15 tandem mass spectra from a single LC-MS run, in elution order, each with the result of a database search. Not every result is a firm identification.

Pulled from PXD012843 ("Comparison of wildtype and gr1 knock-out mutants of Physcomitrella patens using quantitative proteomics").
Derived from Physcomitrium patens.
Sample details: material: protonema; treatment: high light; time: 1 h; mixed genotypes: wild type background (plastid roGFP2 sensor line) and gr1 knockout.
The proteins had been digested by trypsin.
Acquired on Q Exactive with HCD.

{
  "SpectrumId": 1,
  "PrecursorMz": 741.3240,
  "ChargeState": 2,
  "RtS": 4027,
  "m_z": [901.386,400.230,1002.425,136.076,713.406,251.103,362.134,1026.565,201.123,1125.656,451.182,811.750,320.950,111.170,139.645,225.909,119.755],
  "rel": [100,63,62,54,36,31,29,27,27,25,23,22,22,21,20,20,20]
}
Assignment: YSEVTPC[Carbamidomethyl]EDPQR with an M+1 precursor (prob. 90%)
Mods: carbamidomethylation on C7 | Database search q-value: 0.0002 | Stretches of unproven order: Y1-S2, E3-V4, P6-D9, P10-R12
Fragment annotation: y3 at 400.23, y7 at 901.39, y8 at 1002.43, b2 at 251.10, b3-H2O at 362.13, VT internal at 201.12, immonium Y at 136.08

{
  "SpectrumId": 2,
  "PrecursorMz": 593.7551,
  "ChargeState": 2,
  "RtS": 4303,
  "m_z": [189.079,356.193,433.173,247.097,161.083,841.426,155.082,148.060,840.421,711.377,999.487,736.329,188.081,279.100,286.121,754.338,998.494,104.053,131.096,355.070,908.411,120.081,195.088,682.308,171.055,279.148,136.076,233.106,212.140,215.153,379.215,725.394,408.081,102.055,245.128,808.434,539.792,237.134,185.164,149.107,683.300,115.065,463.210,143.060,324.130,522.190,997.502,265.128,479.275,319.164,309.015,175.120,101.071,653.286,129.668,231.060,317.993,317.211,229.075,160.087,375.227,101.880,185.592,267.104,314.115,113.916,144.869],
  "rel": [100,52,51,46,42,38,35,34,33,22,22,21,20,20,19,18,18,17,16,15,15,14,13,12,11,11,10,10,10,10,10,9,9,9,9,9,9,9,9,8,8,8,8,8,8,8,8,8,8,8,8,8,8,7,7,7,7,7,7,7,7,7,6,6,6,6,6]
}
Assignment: GHEESITPGME (prob. 99%)
Mods: none | Precursor error: -1.3 ppm | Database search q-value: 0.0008 | Stretches of unproven order: G1-H2, E4-I6, P8-G9
Fragment annotation: y1 at 148.06, y2 at 279.10, y4 at 433.17, b2 at 195.09, b3 at 324.13, b6 at 653.29, b7 at 754.34, b9 at 908.41, b5-H2O at 522.19, b7-H2O at 736.33, PGM internal at 286.12, immonium E at 102.06, immonium M at 104.05

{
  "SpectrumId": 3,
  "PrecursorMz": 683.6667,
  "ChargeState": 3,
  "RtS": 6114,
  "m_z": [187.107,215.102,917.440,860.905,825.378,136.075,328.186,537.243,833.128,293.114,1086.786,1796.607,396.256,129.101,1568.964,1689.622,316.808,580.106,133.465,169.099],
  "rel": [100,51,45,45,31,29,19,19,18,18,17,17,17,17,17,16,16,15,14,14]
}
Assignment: DVLASLQTDEGKNDDQATK with an M+1 precursor (prob. 60%) or anything else (prob. 40%)
Fragment annotation: y15²⁺ at 825.38, y16²⁺ at 860.91, y17²⁺ at 917.44, b2 at 215.10, b3 at 328.19, y1-H2O at 129.10, a2 at 187.11

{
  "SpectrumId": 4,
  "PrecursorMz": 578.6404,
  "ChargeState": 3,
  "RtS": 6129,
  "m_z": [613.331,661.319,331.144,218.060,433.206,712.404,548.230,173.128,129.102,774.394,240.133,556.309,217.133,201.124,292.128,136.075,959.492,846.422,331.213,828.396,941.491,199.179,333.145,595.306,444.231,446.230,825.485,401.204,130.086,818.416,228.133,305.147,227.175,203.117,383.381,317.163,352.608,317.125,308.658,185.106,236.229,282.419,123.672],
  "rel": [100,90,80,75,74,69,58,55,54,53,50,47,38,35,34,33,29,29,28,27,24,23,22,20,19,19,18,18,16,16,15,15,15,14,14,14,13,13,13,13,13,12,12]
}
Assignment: VTVSKDDTIILDGGGDK with an M+1 precursor (prob. 90%)
Mods: none | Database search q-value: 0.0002 | Stretches of unproven order: V1-T2, V3-T8, G13-K17
Fragment annotation: y5 at 433.21, y6 at 548.23, y7 at 661.32, y8 at 774.39, b2 at 201.12, b8 at 846.42, b9 at 959.49, y1-H2O at 129.10, y1-NH3 at 130.09, b6-NH3 at 613.33, b8-H2O at 828.40, b9-H2O at 941.49, a2 at 173.13, II-CO internal at 199.18, II internal at 227.18

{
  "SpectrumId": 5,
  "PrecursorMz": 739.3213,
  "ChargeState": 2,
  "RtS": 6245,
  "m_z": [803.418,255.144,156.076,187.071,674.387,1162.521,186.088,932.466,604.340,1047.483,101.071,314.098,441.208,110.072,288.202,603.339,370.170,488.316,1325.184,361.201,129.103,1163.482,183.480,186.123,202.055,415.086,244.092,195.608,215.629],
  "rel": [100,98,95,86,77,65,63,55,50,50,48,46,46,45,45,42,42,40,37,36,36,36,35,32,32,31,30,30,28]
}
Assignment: GAGEDDEEADSLLR with an M+1 precursor (prob. 90%)
Mods: none | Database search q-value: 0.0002 | Stretches of unproven order: G1-G3, S11-L12, L13-R14
Fragment annotation: y2 at 288.20, y4 at 488.32, y5 at 603.34, y6 at 674.39, y7 at 803.42, y8 at 932.47, y9 at 1047.48, y10 at 1162.52, b3 at 186.09, a2 at 101.07, GE internal at 187.07, y5 M+1 at 604.34

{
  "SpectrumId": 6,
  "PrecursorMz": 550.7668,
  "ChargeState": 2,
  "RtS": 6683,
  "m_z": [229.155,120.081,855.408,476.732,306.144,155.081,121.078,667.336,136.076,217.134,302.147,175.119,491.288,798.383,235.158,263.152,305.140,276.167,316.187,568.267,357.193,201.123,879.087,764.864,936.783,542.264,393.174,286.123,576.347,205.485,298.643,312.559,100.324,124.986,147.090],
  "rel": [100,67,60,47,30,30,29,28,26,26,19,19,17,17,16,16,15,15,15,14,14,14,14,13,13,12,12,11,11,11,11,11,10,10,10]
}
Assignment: FPGMVYETR with an M+1 precursor (prob. 99%)
Mods: none | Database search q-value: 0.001 | Stretches of unproven order: Y6-E7
Fragment annotation: y1 at 175.12, y2 at 276.17, y4 at 568.27, y5 at 667.34, y6 at 798.38, y7 at 855.41, y8²⁺ at 476.73, b3 at 302.15, a2 at 217.13, PG internal at 155.08, PGM internal at 286.12, immonium F at 120.08, immonium Y at 136.08

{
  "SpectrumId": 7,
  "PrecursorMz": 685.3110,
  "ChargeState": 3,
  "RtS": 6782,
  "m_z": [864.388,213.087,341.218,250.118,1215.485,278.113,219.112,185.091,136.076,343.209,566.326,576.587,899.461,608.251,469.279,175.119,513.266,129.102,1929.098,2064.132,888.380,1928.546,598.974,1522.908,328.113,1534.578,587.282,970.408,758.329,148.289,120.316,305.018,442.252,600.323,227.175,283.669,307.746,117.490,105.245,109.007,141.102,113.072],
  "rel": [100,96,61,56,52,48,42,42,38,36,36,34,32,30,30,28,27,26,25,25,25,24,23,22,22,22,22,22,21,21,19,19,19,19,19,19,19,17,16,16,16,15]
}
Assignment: IPDPDATKPDDWDEDAPR with an M+1 precursor (prob. 90%)
Mods: none | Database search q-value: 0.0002 | Stretches of unproven order: P2-D3, P4-D5, A6-K8, P9-D11, W12-D13, E14-D15, A16-P17
Fragment annotation: y1 at 175.12, y3 at 343.21, y5 at 587.28, y7 at 888.38, y10 at 1215.49, y10²⁺ at 608.25, y13²⁺ at 758.33, y15²⁺ at 864.39, y15³⁺ at 576.59, y17²⁺ at 970.41, DPD internal at 328.11, PDATK internal at 513.27

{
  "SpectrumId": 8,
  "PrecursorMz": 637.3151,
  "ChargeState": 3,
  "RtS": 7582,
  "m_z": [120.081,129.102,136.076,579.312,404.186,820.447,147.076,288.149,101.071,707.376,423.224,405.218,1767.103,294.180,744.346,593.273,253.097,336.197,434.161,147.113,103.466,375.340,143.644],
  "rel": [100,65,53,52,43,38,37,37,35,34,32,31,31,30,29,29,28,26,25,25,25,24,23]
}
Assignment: YVHIC[Carbamidomethyl]ANETIQGVEFK with an M+2 precursor (prob. 50%) or YVHIC[Carbamidomethyl]AN[Deamidated]ETIQGVEFK with an M+1 precursor (prob. 35%)
The extra dalton could be deamidation or an isotope peak.
Fragment annotation for the first candidate: y1 at 147.11, y2 at 294.18, y3 at 423.22, y5 at 579.31, y6 at 707.38, y7 at 820.45, b6 at 744.35, y1-H2O at 129.10, y3-H2O at 405.22, immonium Q at 101.07, immonium F at 120.08, immonium Y at 136.08

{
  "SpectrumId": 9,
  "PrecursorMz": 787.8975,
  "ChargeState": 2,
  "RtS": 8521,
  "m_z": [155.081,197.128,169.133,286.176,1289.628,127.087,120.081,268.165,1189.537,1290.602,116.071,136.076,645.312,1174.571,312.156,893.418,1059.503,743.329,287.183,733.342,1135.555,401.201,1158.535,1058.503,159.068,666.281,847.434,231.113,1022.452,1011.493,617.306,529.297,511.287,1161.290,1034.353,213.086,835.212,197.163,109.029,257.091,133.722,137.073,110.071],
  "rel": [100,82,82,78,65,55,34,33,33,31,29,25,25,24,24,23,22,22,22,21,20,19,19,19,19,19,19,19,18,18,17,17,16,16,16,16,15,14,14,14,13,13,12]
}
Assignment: GPLENLNDHLADPVA (prob. 50%) or anything else (prob. 50%)
Fragment annotation: y3 at 286.18, y4 at 401.20, b2 at 155.08, b3 at 268.17, b11 at 1174.57, b12 at 1289.63, b12²⁺ at 645.31, y12-NH3 at 1290.60, b2-H2O at 137.07, a2 at 127.09, DPV internal at 312.16, immonium H at 110.07

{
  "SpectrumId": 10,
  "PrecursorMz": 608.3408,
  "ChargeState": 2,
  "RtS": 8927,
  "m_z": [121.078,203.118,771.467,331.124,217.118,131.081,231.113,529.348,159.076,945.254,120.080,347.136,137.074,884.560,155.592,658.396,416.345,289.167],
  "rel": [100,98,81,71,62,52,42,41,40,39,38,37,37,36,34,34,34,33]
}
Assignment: SAGDILEAGLLR with an M+1 precursor (prob. 90%)
Mods: none | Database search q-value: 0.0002 | Stretches of unproven order: S1-A2, G3-D4, A8-R12
Fragment annotation: y5 at 529.35, y6 at 658.40, y7 at 771.47, y8 at 884.56, b2 at 159.08, b4 at 331.12, a2 at 131.08

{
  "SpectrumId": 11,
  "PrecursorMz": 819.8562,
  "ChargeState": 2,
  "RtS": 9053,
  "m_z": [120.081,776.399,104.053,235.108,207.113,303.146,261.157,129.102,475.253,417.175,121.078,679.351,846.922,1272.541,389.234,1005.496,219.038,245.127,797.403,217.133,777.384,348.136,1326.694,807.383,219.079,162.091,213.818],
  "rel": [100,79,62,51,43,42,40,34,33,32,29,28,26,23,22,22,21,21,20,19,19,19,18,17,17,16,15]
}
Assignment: FSMSFDM[Oxidation]PGFDVNK with an M+1 precursor (prob. 90%)
Mods: oxidation on M7 | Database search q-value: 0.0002 | Stretches of unproven order: F1-S2, S4-M7, G9-F10, D11-V12, N13-K14
Fragment annotation: y2 at 261.16, y4 at 475.25, y6 at 679.35, y7 at 776.40, y11 at 1272.54, b2 at 235.11, y1-H2O at 129.10, b3-H2O at 348.14, a2 at 207.11, SM internal at 219.08, immonium M at 104.05, immonium F at 120.08

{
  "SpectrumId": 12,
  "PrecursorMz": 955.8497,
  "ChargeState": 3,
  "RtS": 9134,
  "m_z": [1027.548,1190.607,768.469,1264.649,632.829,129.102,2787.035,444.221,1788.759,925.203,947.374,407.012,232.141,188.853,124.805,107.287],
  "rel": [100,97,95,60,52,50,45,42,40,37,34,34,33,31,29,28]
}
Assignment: KPGEAQPQLEVSPITVYGSDPQLVVGR with an M+1 precursor (prob. 60%) or anything else (prob. 40%)
Fragment annotation: y2 at 232.14, y7 at 768.47, y10 at 1027.55, y11 at 1190.61, b12 at 1264.65, b12²⁺ at 632.83

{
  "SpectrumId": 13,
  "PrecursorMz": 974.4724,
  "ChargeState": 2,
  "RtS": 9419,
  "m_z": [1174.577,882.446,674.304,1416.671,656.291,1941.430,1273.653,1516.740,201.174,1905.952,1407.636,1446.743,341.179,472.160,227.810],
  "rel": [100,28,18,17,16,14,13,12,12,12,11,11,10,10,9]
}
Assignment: ESDTGLAVPSQWDLVSDK with an M+1 precursor (prob. 60%) or anything else (prob. 40%)
Fragment annotation: y10 at 1174.58, y11 at 1273.65, b7 at 674.30, b5-H2O at 472.16, b7-H2O at 656.29

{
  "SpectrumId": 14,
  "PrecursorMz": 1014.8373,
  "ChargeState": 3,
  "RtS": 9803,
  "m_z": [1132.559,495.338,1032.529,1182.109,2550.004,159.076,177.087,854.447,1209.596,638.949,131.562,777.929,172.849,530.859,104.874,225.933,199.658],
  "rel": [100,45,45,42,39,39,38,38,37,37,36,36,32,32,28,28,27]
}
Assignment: RLPKPPPIWGFDTSDLDQAEVASDASASA with an M+1 precursor (prob. 60%) or anything else (prob. 40%)
Fragment annotation: y2 at 177.09, b4 at 495.34, b15²⁺ at 854.45, b18²⁺ at 1032.53, b20²⁺ at 1132.56, b21²⁺ at 1182.11, y2-H2O at 159.08

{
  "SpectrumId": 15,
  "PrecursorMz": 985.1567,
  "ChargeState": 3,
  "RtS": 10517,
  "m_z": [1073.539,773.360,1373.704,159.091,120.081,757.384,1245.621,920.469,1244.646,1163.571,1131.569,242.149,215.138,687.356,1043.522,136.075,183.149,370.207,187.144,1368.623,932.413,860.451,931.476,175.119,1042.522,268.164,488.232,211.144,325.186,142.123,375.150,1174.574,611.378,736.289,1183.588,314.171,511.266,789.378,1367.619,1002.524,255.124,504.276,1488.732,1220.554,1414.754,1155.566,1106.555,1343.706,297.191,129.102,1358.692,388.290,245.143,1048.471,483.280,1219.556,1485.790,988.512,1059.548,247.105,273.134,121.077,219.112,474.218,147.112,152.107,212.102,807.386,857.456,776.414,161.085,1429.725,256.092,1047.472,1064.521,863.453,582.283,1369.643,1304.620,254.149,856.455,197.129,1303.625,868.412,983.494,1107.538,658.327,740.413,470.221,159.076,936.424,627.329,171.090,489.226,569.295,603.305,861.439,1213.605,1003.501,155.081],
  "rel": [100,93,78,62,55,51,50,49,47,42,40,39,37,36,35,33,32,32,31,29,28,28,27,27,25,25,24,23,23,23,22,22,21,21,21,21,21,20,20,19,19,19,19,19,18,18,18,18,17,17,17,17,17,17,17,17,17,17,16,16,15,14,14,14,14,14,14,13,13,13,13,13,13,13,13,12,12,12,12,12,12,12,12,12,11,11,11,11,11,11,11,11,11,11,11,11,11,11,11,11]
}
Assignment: LTGTDVGYPGGLWFDPLGWGSGSEDKLK with an M+1 precursor (prob. 99%)
Mods: none | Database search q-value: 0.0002 | Stretches of unproven order: L1-T2, G3-D5, G7-Y8, P9-L12, W13-F14, P16-L17, G22-D25, K26-L27
Fragment annotation: y1 at 147.11, y3 at 388.29, y7 at 776.41, y8 at 863.45, y9 at 920.47, y10 at 1106.56, y11 at 1163.57, y11²⁺ at 582.28, y13 at 1373.70, y13²⁺ at 687.36, y14 at 1488.73, y20²⁺ at 1073.54, y22²⁺ at 1183.59, y26²⁺ at 1369.64, b2 at 215.14, b5 at 488.23, b8 at 807.39, b12 at 1131.57, y1-H2O at 129.10, y20-H2O²⁺ at 1064.52, y22-H2O²⁺ at 1174.57, b2-H2O at 197.13, b3-H2O at 254.15, b5-H2O at 470.22, b6-H2O at 569.30, b8-H2O at 789.38, a2 at 187.14, PGG internal at 212.10, PLG internal at 268.16, PGGL internal at 325.19, TGTD internal at 375.15, PGGLW internal at 511.27, immonium F at 120.08, immonium Y at 136.08, immonium W at 159.09